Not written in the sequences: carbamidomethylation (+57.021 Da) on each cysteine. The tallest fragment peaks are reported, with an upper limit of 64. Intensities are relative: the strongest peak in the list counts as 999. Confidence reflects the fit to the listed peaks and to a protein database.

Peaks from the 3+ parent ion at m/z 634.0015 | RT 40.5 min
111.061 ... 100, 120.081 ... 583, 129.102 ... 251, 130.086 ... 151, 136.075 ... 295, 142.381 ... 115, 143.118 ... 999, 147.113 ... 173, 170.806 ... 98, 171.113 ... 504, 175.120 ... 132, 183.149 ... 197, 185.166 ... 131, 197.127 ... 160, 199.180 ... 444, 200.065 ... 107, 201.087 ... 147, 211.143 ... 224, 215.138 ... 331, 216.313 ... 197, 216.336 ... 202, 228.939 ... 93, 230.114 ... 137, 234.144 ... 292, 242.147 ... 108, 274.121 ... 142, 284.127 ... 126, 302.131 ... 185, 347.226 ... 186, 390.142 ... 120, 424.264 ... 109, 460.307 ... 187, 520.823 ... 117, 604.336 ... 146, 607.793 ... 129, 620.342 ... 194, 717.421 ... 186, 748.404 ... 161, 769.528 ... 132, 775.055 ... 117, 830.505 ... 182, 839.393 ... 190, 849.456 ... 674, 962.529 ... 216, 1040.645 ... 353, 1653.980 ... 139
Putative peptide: AVAETYFGVITQCILSK
Estimated confidence: secure
Calculated monoisotopic mass: 1898.9812 Da; Error: +0.8 ppm; Bonds covered: 11 of 16; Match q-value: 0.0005; Stretches of unproven order: A1-V2, E4-G8
Annotation:
111.061 ... 100 "?", 120.081 ... 583 "F immonium", 129.102 ... 251 "y(1)-H2O", 130.086 ... 151 "y(1)-NH3", 136.075 ... 295 "Y immonium", 142.381 ... 115 "?", 143.118 ... 999 "a(2)", 147.113 ... 173 "y(1)", 170.806 ... 98 "?", 171.113 ... 504 "b(2)", 175.120 ... 132 "?", 183.149 ... 197 "?", 185.166 ... 131 "?", 197.127 ... 160 "internal IT-H2O", 199.180 ... 444 "?", 200.065 ... 107 "?", 201.087 ... 147 "internal AE", 211.143 ... 224 "?", 215.138 ... 331 "internal IT", 216.313 ... 197 "?", 216.336 ... 202 "?", 228.939 ... 93 "?", 230.114 ... 137 "internal TQ", 234.144 ... 292 "y(2)", 242.147 ... 108 "b(3)", 274.121 ... 142 "internal CI", 284.127 ... 126 "?", 302.131 ... 185 "internal AET", 347.226 ... 186 "y(3)", 390.142 ... 120 "internal TQC", 424.264 ... 109 "?", 460.307 ... 187 "y(4)", 520.823 ... 117 "?", 604.336 ... 146 "?", 607.793 ... 129 "?", 620.342 ... 194 "y(5)", 717.421 ... 186 "?", 748.404 ... 161 "y(6)", 769.528 ... 132 "?", 775.055 ... 117 "?", 830.505 ... 182 "?", 839.393 ... 190 "b(8)", 849.456 ... 674 "y(7)", 962.529 ... 216 "y(8)", 1040.645 ... 353 "?", 1653.980 ... 139 "?"

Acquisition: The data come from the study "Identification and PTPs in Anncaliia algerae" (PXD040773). The origin of the sample is Anncaliia algerae. Spores germinated 2 h at 20 °C; polar tubes sonicated and purified by centrifugation; proteins extracted (total SDS/DTT, SDS, or sequential SDS then DTT), trypsin digested; nano-LC C18, Q Exactive HF-X, data-dependent acquisition, Mascot search. The digesting enzyme was trypsin. The peptide ions were fragmented by HCD.